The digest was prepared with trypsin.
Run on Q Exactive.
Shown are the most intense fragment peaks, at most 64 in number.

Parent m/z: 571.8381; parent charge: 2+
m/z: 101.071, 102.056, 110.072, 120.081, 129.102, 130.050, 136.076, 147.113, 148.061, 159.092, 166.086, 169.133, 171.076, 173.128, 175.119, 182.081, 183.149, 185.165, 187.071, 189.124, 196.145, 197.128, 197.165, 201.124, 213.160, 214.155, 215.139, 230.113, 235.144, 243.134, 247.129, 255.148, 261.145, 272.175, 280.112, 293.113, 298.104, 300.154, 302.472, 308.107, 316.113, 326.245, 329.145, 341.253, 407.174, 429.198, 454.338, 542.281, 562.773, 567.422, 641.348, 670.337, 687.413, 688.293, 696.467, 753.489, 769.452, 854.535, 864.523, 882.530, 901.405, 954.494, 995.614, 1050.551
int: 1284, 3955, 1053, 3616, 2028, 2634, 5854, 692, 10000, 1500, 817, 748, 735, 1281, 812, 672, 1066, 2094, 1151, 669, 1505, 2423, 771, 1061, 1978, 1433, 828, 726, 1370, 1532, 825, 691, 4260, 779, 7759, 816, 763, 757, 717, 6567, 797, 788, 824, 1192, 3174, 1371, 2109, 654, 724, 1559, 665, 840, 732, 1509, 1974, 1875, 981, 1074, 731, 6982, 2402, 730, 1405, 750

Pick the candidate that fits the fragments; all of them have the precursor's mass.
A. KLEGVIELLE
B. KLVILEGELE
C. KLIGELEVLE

B. Tally of matched b and y ions: 5 for A, 9 for B and 4 for C.

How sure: 99%
Annotated peaks: Imm-E (102.056), y1-H2O (130.050), y1 (148.061), y2-H2O (243.134), y2 (261.145), internal EGE-H2O (298.104), internal LEG (300.154), internal EGE (316.113), internal LVI (326.245), b3 (341.253), y4-H2O (429.198), b4 (454.338), b5 (567.422), b6 (696.467), b7 (753.489), a8 (854.535), b8-H2O (864.523), b8 (882.530), b9 (995.614)